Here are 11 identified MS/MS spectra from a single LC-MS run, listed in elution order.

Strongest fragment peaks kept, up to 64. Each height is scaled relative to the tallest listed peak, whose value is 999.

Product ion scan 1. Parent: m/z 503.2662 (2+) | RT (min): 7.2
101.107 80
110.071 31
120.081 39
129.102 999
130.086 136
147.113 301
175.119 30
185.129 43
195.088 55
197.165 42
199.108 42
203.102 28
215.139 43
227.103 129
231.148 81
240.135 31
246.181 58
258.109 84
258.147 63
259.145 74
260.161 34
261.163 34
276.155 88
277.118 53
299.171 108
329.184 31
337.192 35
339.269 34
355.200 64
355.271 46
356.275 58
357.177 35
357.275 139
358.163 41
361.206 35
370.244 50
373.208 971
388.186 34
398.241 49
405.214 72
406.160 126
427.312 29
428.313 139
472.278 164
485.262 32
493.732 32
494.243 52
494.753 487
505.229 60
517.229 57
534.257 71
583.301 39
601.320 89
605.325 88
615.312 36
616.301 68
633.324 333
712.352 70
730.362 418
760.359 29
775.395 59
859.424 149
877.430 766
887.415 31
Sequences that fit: {"KFEEVPEK": 0.99}
Calculated monoisotopic mass: 1004.5179 Da
Precursor mass error: -0.0 ppm
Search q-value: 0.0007
Neutral mass: 1004.518 Da
Peaks accounted for:
101.107 80 a1
110.071 31 none
120.081 39 immonium F
129.102 999 y1-H2O
130.086 136 y1-NH3
147.113 301 y1
175.119 30 none
185.129 43 none
195.088 55 none
197.165 42 none
199.108 42 int PE-CO
203.102 28 none
215.139 43 none
227.103 129 int PE
231.148 81 none
240.135 31 none
246.181 58 none
258.109 84 none
258.147 63 y2-H2O
259.145 74 b2-NH3
260.161 34 none
261.163 34 none
276.155 88 y2
277.118 53 int FE
299.171 108 none
329.184 31 none
337.192 35 none
339.269 34 none
355.200 64 y3-H2O
355.271 46 none
356.275 58 none
357.177 35 b6-NH3++
357.275 139 none
358.163 41 int EEV
361.206 35 none
370.244 50 none
373.208 971 y3
388.186 34 b3-NH3
398.241 49 none
405.214 72 b3
406.160 126 int FEE
427.312 29 none
428.313 139 none
472.278 164 y4
485.262 32 none
493.732 32 none
494.243 52 none
494.753 487 precursor-NH3++
505.229 60 int FEEV
517.229 57 b4-NH3
534.257 71 b4
583.301 39 none
601.320 89 y5
605.325 88 none
615.312 36 b5-H2O
616.301 68 b5-NH3
633.324 333 b5
712.352 70 none
730.362 418 none
760.359 29 none
775.395 59 none
859.424 149 b7
877.430 766 y7
887.415 31 none

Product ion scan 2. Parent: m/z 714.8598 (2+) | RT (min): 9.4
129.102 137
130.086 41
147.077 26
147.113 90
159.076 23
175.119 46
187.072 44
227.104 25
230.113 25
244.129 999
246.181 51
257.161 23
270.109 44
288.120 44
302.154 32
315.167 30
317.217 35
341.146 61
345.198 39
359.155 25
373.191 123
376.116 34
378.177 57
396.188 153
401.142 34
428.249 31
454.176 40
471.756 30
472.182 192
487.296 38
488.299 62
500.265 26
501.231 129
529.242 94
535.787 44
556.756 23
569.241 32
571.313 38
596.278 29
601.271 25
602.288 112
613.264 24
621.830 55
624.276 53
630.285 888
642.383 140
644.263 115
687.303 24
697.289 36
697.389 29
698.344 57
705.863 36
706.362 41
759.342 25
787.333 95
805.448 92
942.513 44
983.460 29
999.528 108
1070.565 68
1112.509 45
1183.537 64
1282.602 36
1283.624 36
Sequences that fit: {"GETAAGHYPVEAVK": 0.99}
Calculated monoisotopic mass: 1427.7045 Da
Precursor mass error: +0.4 ppm
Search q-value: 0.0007
Neutral mass: 1427.705 Da
Peaks accounted for:
129.102 137 y1-H2O
130.086 41 y1-NH3
147.077 26 none
147.113 90 y1
159.076 23 a2
175.119 46 none
187.072 44 b2
227.104 25 none
230.113 25 none
244.129 999 int TAA
246.181 51 y2
257.161 23 none
270.109 44 b3-H2O
288.120 44 b3
302.154 32 none
315.167 30 none
317.217 35 y3
341.146 61 b4-H2O
345.198 39 none
359.155 25 b4
373.191 123 none
376.116 34 none
378.177 57 none
396.188 153 none
401.142 34 none
428.249 31 y4-H2O
454.176 40 none
471.756 30 y8++
472.182 192 none
487.296 38 none
488.299 62 none
500.265 26 y9++
501.231 129 none
529.242 94 none
535.787 44 y10++
556.756 23 b11++
569.241 32 none
571.313 38 y11++
596.278 29 a7
601.271 25 none
602.288 112 none
613.264 24 none
621.830 55 y12++
624.276 53 b7
630.285 888 none
642.383 140 y6
644.263 115 none
687.303 24 none
697.289 36 none
697.389 29 none
698.344 57 none
705.863 36 precursor-H2O++
706.362 41 precursor-H2O++ 13C
759.342 25 a8
787.333 95 b8
805.448 92 y7
942.513 44 y8
983.460 29 b10
999.528 108 y9
1070.565 68 y10
1112.509 45 b11
1183.537 64 b12
1282.602 36 b13
1283.624 36 none

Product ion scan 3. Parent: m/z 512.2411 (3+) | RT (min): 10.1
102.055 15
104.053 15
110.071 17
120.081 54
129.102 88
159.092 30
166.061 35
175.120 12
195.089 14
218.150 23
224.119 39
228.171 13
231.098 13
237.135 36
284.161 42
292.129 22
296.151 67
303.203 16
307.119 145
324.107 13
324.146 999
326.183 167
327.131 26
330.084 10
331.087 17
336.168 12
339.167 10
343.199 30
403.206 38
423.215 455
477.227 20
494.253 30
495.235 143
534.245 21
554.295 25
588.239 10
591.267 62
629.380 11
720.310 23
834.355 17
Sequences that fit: {"KVPNDFNEGMNNR": 0.90}
Calculated monoisotopic mass: 1533.6994 Da
Precursor mass error: +1.3 ppm
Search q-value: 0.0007
Protein match: 4Fe-4S dicluster domain-containing protein (GFC01_12465, A0A6N7ISM0)
Neutral mass: 1533.701 Da
Peaks accounted for:
102.055 15 immonium E
104.053 15 immonium M
110.071 17 none
120.081 54 immonium F
129.102 88 none
159.092 30 none
166.061 35 none
175.120 12 y1
195.089 14 none
218.150 23 none
224.119 39 none
228.171 13 b2
231.098 13 none
237.135 36 none
284.161 42 none
292.129 22 none
296.151 67 none
303.203 16 none
307.119 145 none
324.107 13 none
324.146 999 none
326.183 167 none
327.131 26 none
330.084 10 none
331.087 17 none
336.168 12 none
339.167 10 none
343.199 30 none
403.206 38 y3
423.215 455 none
477.227 20 none
494.253 30 none
495.235 143 none
534.245 21 y4
554.295 25 b5
588.239 10 none
591.267 62 y5
629.380 11 none
720.310 23 y6
834.355 17 y7

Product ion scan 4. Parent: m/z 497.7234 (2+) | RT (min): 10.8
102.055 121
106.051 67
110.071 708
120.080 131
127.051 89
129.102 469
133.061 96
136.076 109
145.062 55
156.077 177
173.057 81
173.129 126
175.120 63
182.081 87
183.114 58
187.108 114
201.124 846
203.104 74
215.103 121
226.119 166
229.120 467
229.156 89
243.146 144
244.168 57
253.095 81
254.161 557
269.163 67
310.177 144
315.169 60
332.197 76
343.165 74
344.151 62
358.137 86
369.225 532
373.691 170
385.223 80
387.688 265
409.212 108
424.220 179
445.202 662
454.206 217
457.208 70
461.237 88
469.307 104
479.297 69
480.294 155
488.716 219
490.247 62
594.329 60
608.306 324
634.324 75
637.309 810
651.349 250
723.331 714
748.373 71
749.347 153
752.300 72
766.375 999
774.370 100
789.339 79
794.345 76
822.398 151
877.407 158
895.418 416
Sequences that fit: {"GDVDFENAK": 0.90}
Calculated monoisotopic mass: 993.4403 Da
Precursor mass error: -8.1 ppm
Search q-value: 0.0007
Neutral mass: 993.432 Da
Peaks accounted for:
102.055 121 immonium E
106.051 67 none
110.071 708 none
120.080 131 immonium F
127.051 89 none
129.102 469 y1-H2O
133.061 96 none
136.076 109 none
145.062 55 a2
156.077 177 none
173.057 81 b2
173.129 126 none
175.120 63 none
182.081 87 none
183.114 58 none
187.108 114 none
201.124 846 y2-NH3
203.104 74 none
215.103 121 none
226.119 166 none
229.120 467 none
229.156 89 none
243.146 144 none
244.168 57 none
253.095 81 none
254.161 557 none
269.163 67 none
310.177 144 none
315.169 60 y3-NH3
332.197 76 y3
343.165 74 none
344.151 62 none
358.137 86 none
369.225 532 none
373.691 170 none
385.223 80 none
387.688 265 none
409.212 108 none
424.220 179 none
445.202 662 none
454.206 217 none
457.208 70 none
461.237 88 y4
469.307 104 none
479.297 69 none
480.294 155 none
488.716 219 precursor-H2O++
490.247 62 none
594.329 60 none
608.306 324 y5
634.324 75 none
637.309 810 none
651.349 250 none
723.331 714 y6
748.373 71 none
749.347 153 none
752.300 72 none
766.375 999 none
774.370 100 none
789.339 79 none
794.345 76 none
822.398 151 y7
877.407 158 none
895.418 416 none

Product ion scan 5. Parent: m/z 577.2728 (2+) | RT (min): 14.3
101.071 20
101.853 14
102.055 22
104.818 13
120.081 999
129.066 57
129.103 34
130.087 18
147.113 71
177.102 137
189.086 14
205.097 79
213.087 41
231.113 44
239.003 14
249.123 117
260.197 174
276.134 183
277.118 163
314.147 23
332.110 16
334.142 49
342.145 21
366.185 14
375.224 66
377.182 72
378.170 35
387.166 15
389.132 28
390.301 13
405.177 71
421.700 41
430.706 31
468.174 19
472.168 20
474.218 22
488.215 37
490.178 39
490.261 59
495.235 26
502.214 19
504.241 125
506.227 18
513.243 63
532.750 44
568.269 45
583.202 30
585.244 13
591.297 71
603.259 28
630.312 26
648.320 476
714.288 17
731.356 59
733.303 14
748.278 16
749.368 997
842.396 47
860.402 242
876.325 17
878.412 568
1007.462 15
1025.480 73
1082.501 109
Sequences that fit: {"AGFETGTDDLK": 0.99}
Calculated monoisotopic mass: 1152.5299 Da
Precursor mass error: +1.0 ppm
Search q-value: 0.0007
Protein match: Dissimilatory adenylylsulfate reductase beta subunit (SAMN02745218_02690, A0A1M5D1G5)
Neutral mass: 1152.531 Da
Peaks accounted for:
101.071 20 a2
101.853 14 none
102.055 22 immonium E
104.818 13 none
120.081 999 immonium F
129.066 57 b2
129.103 34 y1-H2O
130.087 18 y1-NH3
147.113 71 y1
177.102 137 int GF-CO
189.086 14 none
205.097 79 int GF
213.087 41 none
231.113 44 none
239.003 14 none
249.123 117 int FE-CO
260.197 174 y2
276.134 183 b3
277.118 163 int FE
314.147 23 none
332.110 16 int TDD
334.142 49 int GFE
342.145 21 none
366.185 14 y7-H2O++
375.224 66 y3
377.182 72 a4
378.170 35 none
387.166 15 b4-H2O
389.132 28 int GTDD
390.301 13 none
405.177 71 b4
421.700 41 none
430.706 31 y8-H2O++
468.174 19 none
472.168 20 none
474.218 22 none
488.215 37 b5-H2O
490.178 39 none
490.261 59 none
495.235 26 none
502.214 19 none
504.241 125 y9-H2O++
506.227 18 b5
513.243 63 y9++
532.750 44 y10-H2O++
568.269 45 precursor-H2O++
583.202 30 none
585.244 13 none
591.297 71 y5
603.259 28 none
630.312 26 y6-H2O
648.320 476 y6
714.288 17 none
731.356 59 y7-H2O
733.303 14 none
748.278 16 none
749.368 997 y7
842.396 47 none
860.402 242 y8-H2O
876.325 17 none
878.412 568 y8
1007.462 15 y9-H2O
1025.480 73 y9
1082.501 109 y10

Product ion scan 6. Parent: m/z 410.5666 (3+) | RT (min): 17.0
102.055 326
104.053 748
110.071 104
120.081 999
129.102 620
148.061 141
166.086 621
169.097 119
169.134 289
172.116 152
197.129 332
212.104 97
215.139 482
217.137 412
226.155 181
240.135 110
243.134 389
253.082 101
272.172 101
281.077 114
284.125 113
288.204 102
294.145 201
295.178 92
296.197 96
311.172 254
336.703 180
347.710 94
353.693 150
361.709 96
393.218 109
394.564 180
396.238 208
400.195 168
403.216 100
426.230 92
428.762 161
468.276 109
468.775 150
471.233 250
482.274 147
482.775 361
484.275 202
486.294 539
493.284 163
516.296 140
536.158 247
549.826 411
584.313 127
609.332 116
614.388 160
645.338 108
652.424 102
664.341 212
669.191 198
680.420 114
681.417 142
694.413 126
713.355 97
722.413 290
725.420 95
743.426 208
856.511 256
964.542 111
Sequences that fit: {"MLEIEKPKIE": 0.99}
Calculated monoisotopic mass: 1228.6737 Da
Precursor mass error: +3.5 ppm
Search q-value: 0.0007
Neutral mass: 1228.678 Da
Peaks accounted for:
102.055 326 immonium E
104.053 748 immonium M
110.071 104 none
120.081 999 none
129.102 620 none
148.061 141 y1
166.086 621 none
169.097 119 none
169.134 289 none
172.116 152 none
197.129 332 none
212.104 97 none
215.139 482 none
217.137 412 a2
226.155 181 none
240.135 110 none
243.134 389 y2-H2O
253.082 101 none
272.172 101 none
281.077 114 none
284.125 113 none
288.204 102 none
294.145 201 none
295.178 92 none
296.197 96 none
311.172 254 none
336.703 180 none
347.710 94 none
353.693 150 none
361.709 96 none
393.218 109 none
394.564 180 none
396.238 208 none
400.195 168 none
403.216 100 none
426.230 92 none
428.762 161 y7++
468.276 109 none
468.775 150 none
471.233 250 none
482.274 147 none
482.775 361 none
484.275 202 y8-H2O++
486.294 539 y4
493.284 163 y8++
516.296 140 none
536.158 247 none
549.826 411 y9++
584.313 127 none
609.332 116 none
614.388 160 y5
645.338 108 none
652.424 102 none
664.341 212 none
669.191 198 none
680.420 114 none
681.417 142 none
694.413 126 none
713.355 97 none
722.413 290 none
725.420 95 y6-H2O
743.426 208 y6
856.511 256 y7
964.542 111 none

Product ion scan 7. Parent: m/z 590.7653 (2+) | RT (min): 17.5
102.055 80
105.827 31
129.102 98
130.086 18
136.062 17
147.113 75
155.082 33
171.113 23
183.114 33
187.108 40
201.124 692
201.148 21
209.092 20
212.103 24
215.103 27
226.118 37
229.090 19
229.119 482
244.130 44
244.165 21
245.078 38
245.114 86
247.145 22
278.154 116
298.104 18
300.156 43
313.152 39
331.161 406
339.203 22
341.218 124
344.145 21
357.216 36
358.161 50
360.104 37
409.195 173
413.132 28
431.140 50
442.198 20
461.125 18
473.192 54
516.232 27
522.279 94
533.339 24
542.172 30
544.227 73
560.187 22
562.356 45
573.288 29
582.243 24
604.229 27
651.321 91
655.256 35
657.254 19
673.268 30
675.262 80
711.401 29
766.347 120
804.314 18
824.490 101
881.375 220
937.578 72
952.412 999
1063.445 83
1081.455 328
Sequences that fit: {"VEADDELMMK": 0.99}
Calculated monoisotopic mass: 1179.5152 Da
Precursor mass error: +0.7 ppm
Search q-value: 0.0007
Neutral mass: 1179.516 Da
Peaks accounted for:
102.055 80 immonium E
105.827 31 none
129.102 98 y1-H2O
130.086 18 y1-NH3
136.062 17 none
147.113 75 y1
155.082 33 none
171.113 23 none
183.114 33 none
187.108 40 none
201.124 692 a2
201.148 21 none
209.092 20 none
212.103 24 none
215.103 27 none
226.118 37 none
229.090 19 none
229.119 482 b2
244.130 44 none
244.165 21 none
245.078 38 int DE
245.114 86 none
247.145 22 none
278.154 116 y2
298.104 18 none
300.156 43 b3
313.152 39 none
331.161 406 none
339.203 22 none
341.218 124 none
344.145 21 none
357.216 36 none
358.161 50 int DEL
360.104 37 int DDE
409.195 173 y3
413.132 28 none
431.140 50 int EADD
442.198 20 none
461.125 18 none
473.192 54 int DDEL
516.232 27 none
522.279 94 y4
533.339 24 none
542.172 30 none
544.227 73 none
560.187 22 none
562.356 45 none
573.288 29 none
582.243 24 none
604.229 27 none
651.321 91 y5
655.256 35 none
657.254 19 none
673.268 30 none
675.262 80 none
711.401 29 none
766.347 120 y6
804.314 18 none
824.490 101 none
881.375 220 y7
937.578 72 none
952.412 999 y8
1063.445 83 y9-H2O
1081.455 328 y9

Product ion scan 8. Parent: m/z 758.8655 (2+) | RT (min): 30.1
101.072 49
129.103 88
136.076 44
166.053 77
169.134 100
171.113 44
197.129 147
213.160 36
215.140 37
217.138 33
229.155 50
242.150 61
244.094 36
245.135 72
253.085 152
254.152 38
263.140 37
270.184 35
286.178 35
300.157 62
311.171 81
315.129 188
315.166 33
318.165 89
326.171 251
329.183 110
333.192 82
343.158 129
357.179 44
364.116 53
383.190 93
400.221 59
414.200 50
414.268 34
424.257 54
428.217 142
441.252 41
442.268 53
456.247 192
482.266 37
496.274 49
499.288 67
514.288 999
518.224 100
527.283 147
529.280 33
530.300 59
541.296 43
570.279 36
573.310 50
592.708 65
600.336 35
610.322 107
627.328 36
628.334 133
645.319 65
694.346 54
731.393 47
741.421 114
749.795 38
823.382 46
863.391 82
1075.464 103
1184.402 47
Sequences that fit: {"AVASLPDPVGEVESM(ox)": 0.99}
Calculated monoisotopic mass: 1515.7127 Da
Precursor mass error: +2.5 ppm
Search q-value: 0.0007
Neutral mass: 1515.716 Da
Peaks accounted for:
101.072 49 none
129.103 88 none
136.076 44 none
166.053 77 y1
169.134 100 none
171.113 44 b2
197.129 147 none
213.160 36 none
215.140 37 none
217.138 33 none
229.155 50 none
242.150 61 b3
244.094 36 none
245.135 72 none
253.085 152 y2
254.152 38 none
263.140 37 none
270.184 35 none
286.178 35 none
300.157 62 none
311.171 81 b4-H2O
315.129 188 none
315.166 33 none
318.165 89 none
326.171 251 none
329.183 110 b4
333.192 82 none
343.158 129 none
357.179 44 none
364.116 53 y3-H2O
383.190 93 none
400.221 59 none
414.200 50 none
414.268 34 none
424.257 54 b5-H2O
428.217 142 none
441.252 41 none
442.268 53 b5
456.247 192 none
482.266 37 none
496.274 49 none
499.288 67 none
514.288 999 none
518.224 100 none
527.283 147 none
529.280 33 none
530.300 59 none
541.296 43 none
570.279 36 none
573.310 50 none
592.708 65 none
600.336 35 none
610.322 107 none
627.328 36 none
628.334 133 none
645.319 65 none
694.346 54 none
731.393 47 none
741.421 114 none
749.795 38 none
823.382 46 none
863.391 82 y8
1075.464 103 y10
1184.402 47 none

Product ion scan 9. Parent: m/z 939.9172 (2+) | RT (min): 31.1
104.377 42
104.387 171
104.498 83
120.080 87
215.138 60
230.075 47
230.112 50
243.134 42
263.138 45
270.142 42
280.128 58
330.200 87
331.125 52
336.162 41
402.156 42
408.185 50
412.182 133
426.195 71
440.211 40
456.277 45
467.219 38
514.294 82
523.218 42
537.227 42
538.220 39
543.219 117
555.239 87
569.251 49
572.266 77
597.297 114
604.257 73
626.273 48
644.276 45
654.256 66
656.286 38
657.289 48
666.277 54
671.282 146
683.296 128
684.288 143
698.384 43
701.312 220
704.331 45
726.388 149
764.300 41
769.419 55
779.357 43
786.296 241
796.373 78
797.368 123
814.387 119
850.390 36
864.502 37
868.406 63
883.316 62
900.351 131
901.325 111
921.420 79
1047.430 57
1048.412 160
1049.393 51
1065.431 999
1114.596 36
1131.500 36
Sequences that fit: {"EINSEAGLPGEQMQDNF": 0.90}
Calculated monoisotopic mass: 1877.8102 Da
Precursor mass error: +5.2 ppm
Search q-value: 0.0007
Protein match: Uncharacterized protein (SAMN02745219_03440, A0A1M6MHQ3)
Neutral mass: 1877.820 Da
Peaks accounted for:
104.377 42 none
104.387 171 none
104.498 83 none
120.080 87 immonium F
215.138 60 a2
230.075 47 int DN
230.112 50 none
243.134 42 b2
263.138 45 none
270.142 42 none
280.128 58 y2
330.200 87 none
331.125 52 int NSE
336.162 41 none
402.156 42 none
408.185 50 none
412.182 133 int PGEQ
426.195 71 b4-H2O
440.211 40 none
456.277 45 none
467.219 38 none
514.294 82 none
523.218 42 y4
537.227 42 none
538.220 39 none
543.219 117 none
555.239 87 b5-H2O
569.251 49 none
572.266 77 none
597.297 114 none
604.257 73 none
626.273 48 b6-H2O
644.276 45 none
654.256 66 y5
656.286 38 none
657.289 48 none
666.277 54 none
671.282 146 int PGEQMQ
683.296 128 b7-H2O
684.288 143 b7-NH3
698.384 43 none
701.312 220 b7
704.331 45 none
726.388 149 none
764.300 41 y6-H2O
769.419 55 none
779.357 43 none
786.296 241 none
796.373 78 none
797.368 123 b8-NH3
814.387 119 b8
850.390 36 none
864.502 37 none
868.406 63 none
883.316 62 none
900.351 131 none
901.325 111 none
921.420 79 none
1047.430 57 y9-H2O
1048.412 160 y9-NH3
1049.393 51 none
1065.431 999 y9
1114.596 36 none
1131.500 36 none

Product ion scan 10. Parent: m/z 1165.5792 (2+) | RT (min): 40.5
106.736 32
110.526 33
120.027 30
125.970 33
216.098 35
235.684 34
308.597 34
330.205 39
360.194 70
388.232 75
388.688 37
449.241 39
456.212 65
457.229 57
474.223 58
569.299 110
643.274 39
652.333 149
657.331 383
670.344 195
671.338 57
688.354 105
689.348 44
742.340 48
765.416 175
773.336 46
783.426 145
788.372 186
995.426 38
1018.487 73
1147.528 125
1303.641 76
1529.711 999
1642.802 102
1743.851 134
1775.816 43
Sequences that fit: {"DVTGTITLPEGVEMVMPGDNVR": 0.90}
Calculated monoisotopic mass: 2329.1294 Da
Precursor mass error: +6.2 ppm
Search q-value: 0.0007
Protein match: Elongation factor Tu (tuf, A0A1M6M036)
Neutral mass: 2329.144 Da
Peaks accounted for:
106.736 32 none
110.526 33 none
120.027 30 none
125.970 33 none
216.098 35 none
235.684 34 none
308.597 34 none
330.205 39 none
360.194 70 none
388.232 75 y3
388.688 37 none
449.241 39 none
456.212 65 b5-H2O
457.229 57 none
474.223 58 b5
569.299 110 b6-H2O
643.274 39 int PEGVEM
652.333 149 none
657.331 383 y6
670.344 195 b7-H2O
671.338 57 none
688.354 105 b7
689.348 44 none
742.340 48 none
765.416 175 none
773.336 46 none
783.426 145 b8-H2O
788.372 186 y7
995.426 38 none
1018.487 73 y9
1147.528 125 y10
1303.641 76 none
1529.711 999 y14
1642.802 102 y15
1743.851 134 y16
1775.816 43 none

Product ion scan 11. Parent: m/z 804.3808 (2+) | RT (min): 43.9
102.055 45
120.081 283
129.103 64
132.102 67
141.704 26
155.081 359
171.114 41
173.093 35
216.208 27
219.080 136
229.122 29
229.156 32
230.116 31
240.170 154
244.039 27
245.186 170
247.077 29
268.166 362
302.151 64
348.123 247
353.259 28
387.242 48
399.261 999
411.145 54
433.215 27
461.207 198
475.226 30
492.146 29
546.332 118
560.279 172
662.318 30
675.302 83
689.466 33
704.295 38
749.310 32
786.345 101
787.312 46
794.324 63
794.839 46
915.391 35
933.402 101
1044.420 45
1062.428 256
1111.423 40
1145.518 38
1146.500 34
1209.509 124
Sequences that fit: {"M(ox)AELVDEEEFPGLL": 0.99}
Calculated monoisotopic mass: 1606.7436 Da
Precursor mass error: +2.1 ppm
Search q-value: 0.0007
Protein match: Adenylosuccinate synthetase (purA, A0A1M6D4E7)
Neutral mass: 1606.747 Da
Peaks accounted for:
102.055 45 immonium E
120.081 283 immonium F
129.103 64 none
132.102 67 y1
141.704 26 none
155.081 359 b2-CH4SO
171.114 41 int GL
173.093 35 none
216.208 27 none
219.080 136 b2
229.122 29 none
229.156 32 none
230.116 31 none
240.170 154 none
244.039 27 none
245.186 170 y2
247.077 29 none
268.166 362 int PGL
302.151 64 int FPG
348.123 247 b3
353.259 28 none
387.242 48 none
399.261 999 y4
411.145 54 none
433.215 27 a4
461.207 198 b4
475.226 30 none
492.146 29 none
546.332 118 y5
560.279 172 b5
662.318 30 none
675.302 83 b6
689.466 33 none
704.295 38 none
749.310 32 none
786.345 101 b7-H2O
787.312 46 none
794.324 63 none
794.839 46 none
915.391 35 none
933.402 101 none
1044.420 45 b9-H2O
1062.428 256 b9
1111.423 40 none
1145.518 38 none
1146.500 34 none
1209.509 124 b10

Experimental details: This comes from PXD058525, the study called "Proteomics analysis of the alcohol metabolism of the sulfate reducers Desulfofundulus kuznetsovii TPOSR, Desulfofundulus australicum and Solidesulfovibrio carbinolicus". Experimental condition: organism: Desulfofundulus kuznetsovii; strain: TPOSR; material: cells; genotype: wild type; treatment: electron donor: butanol; dose: 5 mM; medium: sulfate basal medium with cobalt and vitamin B12; time: mid-exponential phase; setting: 55 °C. Peptides were produced with trypsin as the protease. Fragmentation was carried out by HCD, with Orbitrap Exploris 480 as the instrument.